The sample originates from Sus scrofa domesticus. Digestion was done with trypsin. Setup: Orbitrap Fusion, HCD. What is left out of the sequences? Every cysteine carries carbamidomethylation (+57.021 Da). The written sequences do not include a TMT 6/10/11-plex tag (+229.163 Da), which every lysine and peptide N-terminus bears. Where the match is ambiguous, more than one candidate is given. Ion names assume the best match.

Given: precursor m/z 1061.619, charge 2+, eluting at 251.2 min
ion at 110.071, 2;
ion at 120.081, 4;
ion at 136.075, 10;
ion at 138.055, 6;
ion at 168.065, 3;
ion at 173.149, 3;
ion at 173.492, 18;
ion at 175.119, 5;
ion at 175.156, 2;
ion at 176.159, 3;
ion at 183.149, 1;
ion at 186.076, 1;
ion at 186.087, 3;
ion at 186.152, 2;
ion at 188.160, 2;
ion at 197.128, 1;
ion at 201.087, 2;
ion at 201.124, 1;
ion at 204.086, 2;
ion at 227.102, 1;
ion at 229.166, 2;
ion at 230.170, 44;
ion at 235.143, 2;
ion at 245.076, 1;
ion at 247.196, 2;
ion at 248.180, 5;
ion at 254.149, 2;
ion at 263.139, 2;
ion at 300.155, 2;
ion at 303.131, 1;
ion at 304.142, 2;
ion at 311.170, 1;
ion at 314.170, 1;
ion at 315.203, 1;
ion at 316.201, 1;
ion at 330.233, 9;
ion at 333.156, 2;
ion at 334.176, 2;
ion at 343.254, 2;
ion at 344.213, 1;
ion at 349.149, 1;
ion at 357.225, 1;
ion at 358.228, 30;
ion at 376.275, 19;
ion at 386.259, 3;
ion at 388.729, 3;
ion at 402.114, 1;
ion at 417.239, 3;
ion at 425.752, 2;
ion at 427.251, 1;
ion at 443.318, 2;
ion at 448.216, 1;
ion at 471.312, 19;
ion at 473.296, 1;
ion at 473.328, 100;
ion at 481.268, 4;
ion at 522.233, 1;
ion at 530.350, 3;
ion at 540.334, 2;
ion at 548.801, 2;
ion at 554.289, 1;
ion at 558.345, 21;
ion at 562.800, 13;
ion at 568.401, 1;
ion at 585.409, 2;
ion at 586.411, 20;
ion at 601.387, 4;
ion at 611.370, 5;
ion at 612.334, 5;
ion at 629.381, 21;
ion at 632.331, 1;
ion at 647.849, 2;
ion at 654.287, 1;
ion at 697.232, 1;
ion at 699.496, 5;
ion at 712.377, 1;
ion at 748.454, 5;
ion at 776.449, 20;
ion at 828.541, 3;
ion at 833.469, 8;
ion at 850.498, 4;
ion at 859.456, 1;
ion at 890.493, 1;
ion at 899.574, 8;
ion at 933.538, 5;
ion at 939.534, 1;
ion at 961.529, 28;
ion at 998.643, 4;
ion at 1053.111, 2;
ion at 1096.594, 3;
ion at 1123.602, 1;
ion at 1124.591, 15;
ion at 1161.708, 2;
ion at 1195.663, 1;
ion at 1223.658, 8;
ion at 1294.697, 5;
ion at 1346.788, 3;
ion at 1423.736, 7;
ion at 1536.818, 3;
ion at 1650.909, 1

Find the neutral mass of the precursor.
A neutral mass of 2121.223 Da follows from (m/z − 1.00728) × 2.

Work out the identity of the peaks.
y2+ (473.33); tag ion (230.17); b1+ (358.23); b7+ (961.53); b4+ (629.38); b3+ (558.35); y3+ (586.41); b5+ (776.45); y1+ (376.28); b2+ (471.31); b8+ (1124.59); immonium Y (136.08); a1+ (330.23); b9+ (1223.66); y6+ (899.57); b6+ (833.47); b11+ (1423.74); y4+ (699.50); b10+ (1294.70); a5+ (748.45); a7+ (933.54); b4-H2O+ (611.37); a4+ (601.39); immonium F (120.08); y7+ (998.64); y5+ (828.54); a8+ (1096.59); internal GQ (186.09); y10+ (1346.79); a3+ (530.35); b12+ (1536.82); a2+ (443.32); internal AE (201.09); internal FGQ (333.16); b3-H2O+ (540.33); internal VAE (300.16); precursor-NH3++ (1053.11); internal YVA (334.18); y8+ (1161.71); internal YV (263.14); internal YV-CO (235.14); y3-H2O+ (568.40); internal GQY (349.15); internal AEI (314.17); a9+ (1195.66); internal AEIL (427.25); internal GQYV (448.22); internal LS (201.12)

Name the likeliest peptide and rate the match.
QLSAFGQYVAEILPK
Reliability: near certain, 99%

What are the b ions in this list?
b1, b2, b3, b4, b5, b6, b7, b8, b9, b10, b11 and b12.